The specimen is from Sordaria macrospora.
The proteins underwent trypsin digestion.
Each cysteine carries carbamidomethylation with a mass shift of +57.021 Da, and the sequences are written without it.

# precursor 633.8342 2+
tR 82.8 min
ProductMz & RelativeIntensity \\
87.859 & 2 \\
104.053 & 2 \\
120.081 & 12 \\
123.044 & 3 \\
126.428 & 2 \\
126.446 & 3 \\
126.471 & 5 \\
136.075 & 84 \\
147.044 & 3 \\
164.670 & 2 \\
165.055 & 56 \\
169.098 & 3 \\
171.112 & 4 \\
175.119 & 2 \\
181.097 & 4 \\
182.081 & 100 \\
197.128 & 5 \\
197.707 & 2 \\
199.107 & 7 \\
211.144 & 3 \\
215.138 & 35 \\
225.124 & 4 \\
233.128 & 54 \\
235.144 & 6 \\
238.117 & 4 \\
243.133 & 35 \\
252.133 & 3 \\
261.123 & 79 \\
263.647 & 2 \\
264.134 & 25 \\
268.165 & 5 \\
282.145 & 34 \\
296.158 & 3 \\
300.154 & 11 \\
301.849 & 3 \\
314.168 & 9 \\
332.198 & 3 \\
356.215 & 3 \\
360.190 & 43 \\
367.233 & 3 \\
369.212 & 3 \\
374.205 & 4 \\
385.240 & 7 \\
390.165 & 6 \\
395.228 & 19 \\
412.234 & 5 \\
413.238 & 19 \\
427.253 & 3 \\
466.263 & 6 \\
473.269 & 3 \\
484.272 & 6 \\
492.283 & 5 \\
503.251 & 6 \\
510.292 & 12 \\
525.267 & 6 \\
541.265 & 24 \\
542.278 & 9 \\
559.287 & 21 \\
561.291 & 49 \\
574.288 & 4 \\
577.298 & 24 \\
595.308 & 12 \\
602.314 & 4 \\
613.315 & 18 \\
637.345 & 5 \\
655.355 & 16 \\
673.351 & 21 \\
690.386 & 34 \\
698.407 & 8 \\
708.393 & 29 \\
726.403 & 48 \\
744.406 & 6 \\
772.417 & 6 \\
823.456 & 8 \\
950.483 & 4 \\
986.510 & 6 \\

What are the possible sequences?
ELAPTTLPYVY
Confidence in the match: 99%

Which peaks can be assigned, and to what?
* 136.075 = immonium Y
* 182.081 = y1
* 215.138 = a2
* 225.124 = b2-H2O
* 243.133 = b2
* 282.145 = PTT-H2O internal
* 296.158 = b3-H2O
* 300.154 = PTT internal
* 314.168 = b3
* 360.190 = PYV internal
* 374.205 = LPY internal
* 413.238 = PTTL internal
* 510.292 = PTTLP internal
* 541.265 = y4
* 595.308 = b6-H2O
* 613.315 = b6
* 673.351 = PTTLPY internal
* 698.407 = a7
* 708.393 = b7-H2O
* 726.403 = b7
* 823.456 = b8
* 986.510 = b9

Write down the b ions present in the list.
b2, b3, b6, b7, b8 and b9.

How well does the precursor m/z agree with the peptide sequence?
The error is -0.4 ppm relative to the theoretical m/z of 633.8345.